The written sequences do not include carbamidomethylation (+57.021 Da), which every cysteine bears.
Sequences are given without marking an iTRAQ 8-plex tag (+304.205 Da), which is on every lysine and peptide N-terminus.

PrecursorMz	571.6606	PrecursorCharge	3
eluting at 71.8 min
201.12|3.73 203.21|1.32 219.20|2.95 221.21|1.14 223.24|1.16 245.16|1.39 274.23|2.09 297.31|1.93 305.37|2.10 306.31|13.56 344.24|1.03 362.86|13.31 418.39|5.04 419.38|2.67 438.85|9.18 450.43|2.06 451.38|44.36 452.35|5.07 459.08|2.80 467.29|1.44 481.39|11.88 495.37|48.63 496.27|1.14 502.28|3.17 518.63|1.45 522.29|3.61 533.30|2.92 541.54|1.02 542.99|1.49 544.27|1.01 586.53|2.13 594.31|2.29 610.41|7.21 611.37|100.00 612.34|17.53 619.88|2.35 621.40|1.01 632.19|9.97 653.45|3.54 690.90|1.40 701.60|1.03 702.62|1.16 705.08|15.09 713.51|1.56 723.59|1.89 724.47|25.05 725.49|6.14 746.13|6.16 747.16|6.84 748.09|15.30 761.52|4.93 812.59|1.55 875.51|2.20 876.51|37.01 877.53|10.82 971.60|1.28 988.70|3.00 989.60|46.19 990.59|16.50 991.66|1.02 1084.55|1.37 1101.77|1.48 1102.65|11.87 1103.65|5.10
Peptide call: IDVEDILCK
Posterior probability: 99%
Molecular formula: C61[13C]14H129N17[15N]2O23S
Theoretical neutral mass: 1711.9640 Da
Error: -2.3 ppm
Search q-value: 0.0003
From protein: TBC1 domain family, member 15 (Tbc1d15, F7EZ89)
Residues: 598-606
Stretches of unproven order: V3-E4
Identified fragments: 306.31: y2(2+) | 362.86: y3(2+) | 418.39: b1 | 438.85: b5(2+) | 451.38: y1 | 452.35: y1 isotope | 495.37: b6(2+) | 533.30: b2 | 594.31: y2-NH3 | 611.37: y2 | 612.34: y2 isotope | 632.19: b8(2+) | 724.47: y3 | 725.49: y3 isotope | 761.52: b4 | 876.51: b5 | 877.53: b5 isotope | 989.60: b6 | 990.59: b6 isotope | 1102.65: b7 | 1103.65: b7 isotope

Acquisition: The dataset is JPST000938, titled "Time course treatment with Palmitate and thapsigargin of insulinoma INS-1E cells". Organism: Rattus rattus. The protein sample was treated with trypsin for digestion. Spectra from LTQ Orbitrap Velos, fragmentation method CID. MS2 resolution: low (0.5 m/z tolerance).